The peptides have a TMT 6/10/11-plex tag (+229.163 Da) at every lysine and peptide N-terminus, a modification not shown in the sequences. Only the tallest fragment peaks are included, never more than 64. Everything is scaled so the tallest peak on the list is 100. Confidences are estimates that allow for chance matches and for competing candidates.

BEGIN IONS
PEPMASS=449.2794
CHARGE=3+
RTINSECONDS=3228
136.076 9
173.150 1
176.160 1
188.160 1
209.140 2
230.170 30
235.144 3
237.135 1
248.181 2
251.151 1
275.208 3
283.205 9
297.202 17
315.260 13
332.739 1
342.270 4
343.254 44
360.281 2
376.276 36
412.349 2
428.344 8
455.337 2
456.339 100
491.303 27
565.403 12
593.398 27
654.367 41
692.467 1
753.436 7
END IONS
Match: ILHVYDK (firm)
Elemental formula: C58[13C]8H106N12[15N]2O15
Monoisotopic mass: 1344.8171 Da
Error: -0.6 ppm
Intensity explained: 92%
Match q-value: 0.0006
From protein: Scavenger receptor class B member 1 (emp, Q8IGY0)
Position in protein: 363-369
Organism: Drosophila melanogaster
Precursor neutral mass: 1344.816 Da
Order taken from the database: none
Assignments:
Y immonium: 136.076
internal-HV-CO: 209.140
intact tag: 230.170
internal-HV: 237.135
internal-LH: 251.151
b3++: 297.202
a1: 315.260
b1: 343.254
y1: 376.276
a2: 428.344
b2: 456.339
y2: 491.303
a3: 565.403
b3: 593.398
y3: 654.367
b4: 692.467
y4: 753.436

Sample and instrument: The sample originates from Drosophila melanogaster. Sample conditions: run type: fraction series; strain: w1118; material: thorax (skeletal muscle), male; mixed conditions: age 1 week and 8 weeks; fraction: 7. Enzyme used for proteolysis: trypsin. The instrument was Orbitrap Fusion, and the fragmentation method was HCD.